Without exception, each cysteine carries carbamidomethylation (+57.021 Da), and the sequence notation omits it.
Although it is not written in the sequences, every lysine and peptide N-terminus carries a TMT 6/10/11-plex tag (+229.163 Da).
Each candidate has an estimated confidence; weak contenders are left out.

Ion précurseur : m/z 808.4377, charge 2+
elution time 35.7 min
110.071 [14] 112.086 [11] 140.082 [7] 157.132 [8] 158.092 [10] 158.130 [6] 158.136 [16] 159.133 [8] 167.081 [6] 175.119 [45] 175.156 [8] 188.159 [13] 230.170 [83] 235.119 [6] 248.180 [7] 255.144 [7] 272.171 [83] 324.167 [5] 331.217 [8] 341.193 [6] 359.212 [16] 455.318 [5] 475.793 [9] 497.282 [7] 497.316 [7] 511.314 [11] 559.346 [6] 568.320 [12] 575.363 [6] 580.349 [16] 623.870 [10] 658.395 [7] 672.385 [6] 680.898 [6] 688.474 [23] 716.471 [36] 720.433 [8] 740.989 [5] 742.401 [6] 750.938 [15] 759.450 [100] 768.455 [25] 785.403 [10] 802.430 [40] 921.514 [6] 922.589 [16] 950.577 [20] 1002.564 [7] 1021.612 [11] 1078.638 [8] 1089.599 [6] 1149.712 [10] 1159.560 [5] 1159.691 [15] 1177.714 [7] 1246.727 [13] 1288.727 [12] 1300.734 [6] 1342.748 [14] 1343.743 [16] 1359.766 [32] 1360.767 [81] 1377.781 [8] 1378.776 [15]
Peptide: EKPHAGVS[+79.9663]PR (prob. 99%)
Elemental formula: C62[13C]8H117N18[15N]2O21P; Mass error: -2.5 ppm; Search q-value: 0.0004; Measured neutral mass: 1614.861 Da; Order not fixed by the main ion series: P3-H4
Fragment ions: 110.071 H immonium; 112.086 R-NH3 immonium; 158.092 y1-NH3; 175.119 y1; 230.170 cleaved tag; 235.119 internal PH; 255.144 y2-NH3; 272.171 y2; 331.217 a1; 341.193 y3-H3PO4; 359.212 b1; 455.318 internal KP; 497.282 y5-H3PO4; 511.314 b5 2+; 568.320 y6-H3PO4; 580.349 b7-H2O 2+; 623.870 b8-H3PO4 2+; 672.385 b9-H3PO4 2+; 688.474 a2; 716.471 b2; 759.450 p-H3PO4 2+; 802.430 y8-H3PO4; 922.589 a4; 950.577 b4; 1021.612 b5; 1078.638 b6; 1149.712 a7; 1159.691 b7-H2O; 1177.714 b7; 1246.727 b8-H3PO4

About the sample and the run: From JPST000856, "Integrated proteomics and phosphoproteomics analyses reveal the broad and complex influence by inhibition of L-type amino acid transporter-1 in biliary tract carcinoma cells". The sample was obtained from Homo sapiens. The sample was digested using trypsin. The mass spectrometer used for acquisition was Q Exactive.